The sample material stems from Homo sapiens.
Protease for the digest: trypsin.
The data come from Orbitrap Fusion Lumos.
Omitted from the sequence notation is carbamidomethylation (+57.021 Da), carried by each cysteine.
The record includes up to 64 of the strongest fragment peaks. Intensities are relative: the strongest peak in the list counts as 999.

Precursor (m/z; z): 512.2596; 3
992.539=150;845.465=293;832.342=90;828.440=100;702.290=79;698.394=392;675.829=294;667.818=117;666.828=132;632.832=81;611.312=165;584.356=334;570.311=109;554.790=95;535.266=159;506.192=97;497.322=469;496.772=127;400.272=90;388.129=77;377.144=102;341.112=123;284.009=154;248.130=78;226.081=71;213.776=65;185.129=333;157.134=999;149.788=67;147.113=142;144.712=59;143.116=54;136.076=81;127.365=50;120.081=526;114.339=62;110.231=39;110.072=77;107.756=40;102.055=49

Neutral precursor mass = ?
1533.757 Da, from (m/z − 1.00728) × 3.

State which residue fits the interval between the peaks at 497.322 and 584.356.
A gap of 87.034 fits serine (S), residue mass 87.032.

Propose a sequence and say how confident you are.
ALENDFFNSPPRK (firm, 99%)

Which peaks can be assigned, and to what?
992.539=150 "y(8)";845.465=293 "y(7)";832.342=90 "?";828.440=100 "y(7)-17";702.290=79 "?";698.394=392 "y(6)";675.829=294 "y(11)^2+";667.818=117 "?";666.828=132 "y(11)-18^2+";632.832=81 "?";611.312=165 "y(10)^2+";584.356=334 "y(5)";570.311=109 "?";554.790=95 "?";535.266=159 "?";506.192=97 "int. ENDF";497.322=469 "y(4)";496.772=127 "y(8)^2+";400.272=90 "y(3)";388.129=77 "?";377.144=102 "?";341.112=123 "?";284.009=154 "?";248.130=78 "?";226.081=71 "?";213.776=65 "?";185.129=333 "b(2)";157.134=999 "a(2)";149.788=67 "?";147.113=142 "y(1)";144.712=59 "?";143.116=54 "?";136.076=81 "?";127.365=50 "?";120.081=526 "immonium F";114.339=62 "?";110.231=39 "?";110.072=77 "?";107.756=40 "?";102.055=49 "immonium E"

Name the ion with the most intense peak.
What appears at m/z 157.134 is a(2), namely the first 2 residues (AL), charge 1+, minus CO.

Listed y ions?
y1, y3, y4, y5, y6, y7, y8, y10 and y11.

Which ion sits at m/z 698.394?
Peak m/z 698.394 -> y(6): the last 6 residues (NSPPRK), charge 1+.

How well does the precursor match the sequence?
Theory gives m/z 512.2598; the error is then -0.4 ppm.